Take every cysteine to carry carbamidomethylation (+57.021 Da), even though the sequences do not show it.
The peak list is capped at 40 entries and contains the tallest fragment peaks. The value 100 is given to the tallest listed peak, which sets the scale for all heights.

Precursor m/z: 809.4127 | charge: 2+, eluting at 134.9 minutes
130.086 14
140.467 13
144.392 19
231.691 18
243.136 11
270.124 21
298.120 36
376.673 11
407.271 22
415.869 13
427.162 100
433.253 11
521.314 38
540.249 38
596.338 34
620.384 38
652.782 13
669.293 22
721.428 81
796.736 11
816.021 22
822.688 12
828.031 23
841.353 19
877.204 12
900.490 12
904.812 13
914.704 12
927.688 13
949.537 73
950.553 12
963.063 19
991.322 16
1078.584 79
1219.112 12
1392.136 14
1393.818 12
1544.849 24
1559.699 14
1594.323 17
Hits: {"(pyro)-QWELEK(succ)TVNFIK": "firm"}
Modified residues: cyclisation to pyroglutamate on the N-terminus and succinylation on K6; Elemental formula: C76H112N16O23; Monoisotopic mass: 1616.8086 Da; Precursor mass error: +1.4 ppm; Cleavages seen: 8 of 11; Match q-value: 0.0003; Protein's organism: Saccharomyces cerevisiae; Observed mass: 1616.811 Da; Order not shown by the fragments: Q1-W2, F10-K12
Assignments:
y1-17 130.086
EL internal 243.136
a2 270.124
b2 298.120
y3 407.271
b3 427.162
y4 521.314
b4 540.249
y9^2+ 596.338
y5 620.384
b5 669.293
y6 721.428
y7 949.537
y8 1078.584

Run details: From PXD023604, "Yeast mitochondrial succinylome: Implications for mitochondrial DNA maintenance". The sample material stems from Saccharomyces cerevisiae. Sample details: material: mitochondria (mitoplasts); genotype: wild type; extract: anti-succinyllysine enrichment. The proteins were cleaved with trypsin. Instrument: LTQ Orbitrap Elite, HCD.